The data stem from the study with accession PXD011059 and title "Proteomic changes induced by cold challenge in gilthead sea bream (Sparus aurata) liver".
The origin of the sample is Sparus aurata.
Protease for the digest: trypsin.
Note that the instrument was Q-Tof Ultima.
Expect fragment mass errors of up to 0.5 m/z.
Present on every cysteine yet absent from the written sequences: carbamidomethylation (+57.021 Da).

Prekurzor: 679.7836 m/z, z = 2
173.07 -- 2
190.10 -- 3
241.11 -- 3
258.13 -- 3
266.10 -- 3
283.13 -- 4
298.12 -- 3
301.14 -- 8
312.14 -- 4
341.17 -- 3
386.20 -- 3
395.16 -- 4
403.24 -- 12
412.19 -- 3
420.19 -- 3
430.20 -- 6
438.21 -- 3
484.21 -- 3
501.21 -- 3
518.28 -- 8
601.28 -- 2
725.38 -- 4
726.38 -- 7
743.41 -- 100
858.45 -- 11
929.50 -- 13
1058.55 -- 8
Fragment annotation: {"173.07": "b2", "283.13": "b3-H2O", "301.14": "b3", "386.20": "y3-NH3", "403.24": "y3", "412.19": "b4-H2O", "430.20": "b4", "484.21": "b5-NH3", "518.28": "y4", "725.38": "y6-H2O", "726.38": "y6-NH3", "743.41": "y6", "858.45": "y7", "929.50": "y8", "1058.55": "y9"}
Leading candidate: DGQEADPQDNNR - almost certain
Elemental formula: C51H79N19O25
Theoretical neutral mass: 1357.5494 Da
Precursor neutral mass: 1357.553 Da
Order not shown by the fragments: D1-G2, P7-Q8, N10-R12